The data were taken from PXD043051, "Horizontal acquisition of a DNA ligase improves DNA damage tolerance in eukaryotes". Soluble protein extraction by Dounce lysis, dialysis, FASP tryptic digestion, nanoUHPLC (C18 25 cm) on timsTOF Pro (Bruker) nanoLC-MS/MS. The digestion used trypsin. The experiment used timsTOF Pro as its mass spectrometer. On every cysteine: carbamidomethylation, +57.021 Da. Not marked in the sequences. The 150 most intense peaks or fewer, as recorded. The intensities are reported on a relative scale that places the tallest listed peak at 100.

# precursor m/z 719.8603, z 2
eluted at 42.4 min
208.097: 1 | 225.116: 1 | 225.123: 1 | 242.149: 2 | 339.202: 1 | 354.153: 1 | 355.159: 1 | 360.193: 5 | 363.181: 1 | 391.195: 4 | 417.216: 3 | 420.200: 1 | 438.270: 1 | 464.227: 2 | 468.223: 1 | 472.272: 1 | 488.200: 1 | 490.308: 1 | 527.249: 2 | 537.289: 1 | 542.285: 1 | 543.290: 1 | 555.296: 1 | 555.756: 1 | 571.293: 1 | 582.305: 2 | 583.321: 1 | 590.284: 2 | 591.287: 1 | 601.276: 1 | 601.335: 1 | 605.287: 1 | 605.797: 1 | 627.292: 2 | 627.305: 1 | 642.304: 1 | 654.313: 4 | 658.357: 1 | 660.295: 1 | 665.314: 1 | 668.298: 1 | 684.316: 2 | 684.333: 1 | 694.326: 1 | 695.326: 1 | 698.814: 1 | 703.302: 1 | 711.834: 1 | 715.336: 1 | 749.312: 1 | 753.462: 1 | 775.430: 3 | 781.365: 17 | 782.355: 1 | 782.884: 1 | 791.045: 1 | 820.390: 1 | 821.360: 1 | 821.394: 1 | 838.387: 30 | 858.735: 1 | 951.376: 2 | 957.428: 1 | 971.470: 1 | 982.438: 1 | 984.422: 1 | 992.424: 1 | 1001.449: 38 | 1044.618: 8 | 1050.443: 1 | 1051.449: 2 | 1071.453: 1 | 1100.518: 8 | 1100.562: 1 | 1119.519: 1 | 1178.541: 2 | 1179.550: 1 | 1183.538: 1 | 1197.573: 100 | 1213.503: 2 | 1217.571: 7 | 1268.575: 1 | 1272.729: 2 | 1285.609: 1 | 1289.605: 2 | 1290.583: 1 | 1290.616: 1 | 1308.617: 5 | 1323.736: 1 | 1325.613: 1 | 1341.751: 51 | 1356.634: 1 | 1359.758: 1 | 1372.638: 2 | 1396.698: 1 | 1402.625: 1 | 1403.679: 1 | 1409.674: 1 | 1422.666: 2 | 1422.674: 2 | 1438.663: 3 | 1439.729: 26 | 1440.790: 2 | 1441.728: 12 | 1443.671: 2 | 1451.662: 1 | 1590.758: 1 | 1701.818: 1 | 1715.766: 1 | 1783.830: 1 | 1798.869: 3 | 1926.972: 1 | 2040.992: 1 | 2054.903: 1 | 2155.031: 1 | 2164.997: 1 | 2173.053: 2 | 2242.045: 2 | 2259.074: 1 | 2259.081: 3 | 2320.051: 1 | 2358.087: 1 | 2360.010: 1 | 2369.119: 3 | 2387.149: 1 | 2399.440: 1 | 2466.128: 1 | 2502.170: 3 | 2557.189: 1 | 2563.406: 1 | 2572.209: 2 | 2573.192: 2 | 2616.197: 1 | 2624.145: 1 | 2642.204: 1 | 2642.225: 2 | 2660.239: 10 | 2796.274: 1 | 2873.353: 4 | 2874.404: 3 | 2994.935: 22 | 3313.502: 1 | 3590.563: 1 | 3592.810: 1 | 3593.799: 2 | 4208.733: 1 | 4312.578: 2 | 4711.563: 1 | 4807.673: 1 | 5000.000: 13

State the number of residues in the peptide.
Number of residues: 13.

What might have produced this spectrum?
LQPVYGPGYTGMR (confident)

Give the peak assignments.
225.123 b2-NH3, 242.149 b2, 339.202 b3, 360.193 internal PVY, 363.181 y3, 417.216 internal PVYG, 438.270 b4, 464.227 y4, 583.321 b5-H2O, 590.284 y11-H2O(2+), 601.335 b5, 627.292 y5, 654.313 y12-H2O(2+), 658.357 b6, 684.316 y6, 781.365 y7, 821.360 y8-NH3, 838.387 y8, 984.422 y9-NH3, 1001.449 y9, 1100.518 y10, 1197.573 y11